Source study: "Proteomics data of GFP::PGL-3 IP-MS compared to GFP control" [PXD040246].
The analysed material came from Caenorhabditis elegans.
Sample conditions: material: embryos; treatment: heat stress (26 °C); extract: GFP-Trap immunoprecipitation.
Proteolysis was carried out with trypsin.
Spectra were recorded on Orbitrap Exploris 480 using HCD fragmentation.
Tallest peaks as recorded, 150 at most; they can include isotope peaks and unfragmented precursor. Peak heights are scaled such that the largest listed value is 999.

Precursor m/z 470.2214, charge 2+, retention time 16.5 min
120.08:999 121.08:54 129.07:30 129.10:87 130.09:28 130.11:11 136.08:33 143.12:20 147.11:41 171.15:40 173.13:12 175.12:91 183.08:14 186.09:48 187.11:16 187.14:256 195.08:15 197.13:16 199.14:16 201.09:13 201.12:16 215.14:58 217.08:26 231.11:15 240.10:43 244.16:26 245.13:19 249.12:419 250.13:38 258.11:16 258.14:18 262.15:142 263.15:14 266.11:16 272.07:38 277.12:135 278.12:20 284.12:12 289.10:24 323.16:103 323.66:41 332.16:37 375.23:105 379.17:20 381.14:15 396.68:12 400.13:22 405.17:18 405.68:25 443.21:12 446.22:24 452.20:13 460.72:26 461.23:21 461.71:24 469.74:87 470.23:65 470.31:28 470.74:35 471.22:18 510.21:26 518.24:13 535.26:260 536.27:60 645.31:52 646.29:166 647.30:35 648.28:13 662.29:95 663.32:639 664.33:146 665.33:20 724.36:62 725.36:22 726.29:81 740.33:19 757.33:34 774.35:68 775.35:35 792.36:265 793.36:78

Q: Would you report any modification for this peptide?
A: Yes, as follows: carbamidomethylation on C4.

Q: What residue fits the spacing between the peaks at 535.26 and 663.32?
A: The peaks are 128.06 apart, matching glutamine (Q) with residue mass 128.06.

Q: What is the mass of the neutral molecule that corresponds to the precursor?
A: Multiplying (m/z − 1.00728) by 2 gives a neutral mass of 938.428 Da.

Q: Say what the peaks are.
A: 175.12: y1 +R | 262.15: y2 +S | 375.23: y3 +L | 535.26: y4 +C[Carbamidomethyl] | 663.32: y5 +Q | 332.16: y5++ | 792.36: y6 +E | 396.68: y6++ | 277.12: b2 +FE | 405.17: b3 +Q | 245.13: y2-NH3 | 518.24: y4-NH3 | 645.31: y5-H2O | 646.29: y5-NH3 | 323.16: y5-H2O++ | 774.35: y6-H2O | 249.12: a2 | 461.71: precursor-NH3++ | 173.13: internal-LS-CO | 201.12: internal-LS | 240.10: internal-EQ-H2O | 258.11: internal-EQ | 289.10: internal-QC[Carbamidomethyl] | 120.08: F immonium | 121.08: F immonium 13C | 250.13: a2 13C | 263.15: y2 13C | 278.12: b2 13C | 323.66: y5-H2O++ 13C | 536.27: y4 13C | 647.30: y5-NH3 13C | 664.33: y5 13C | 665.33: y5 13C2 | 775.35: y6-H2O 13C | 793.36: y6 13C

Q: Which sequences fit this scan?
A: FEQC[Carbamidomethyl]LSR (prob. 99%)

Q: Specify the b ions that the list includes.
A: b2 and b3.

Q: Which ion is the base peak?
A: The peak at m/z 120.08 belongs to F immonium, i.e. the immonium ion of phenylalanine.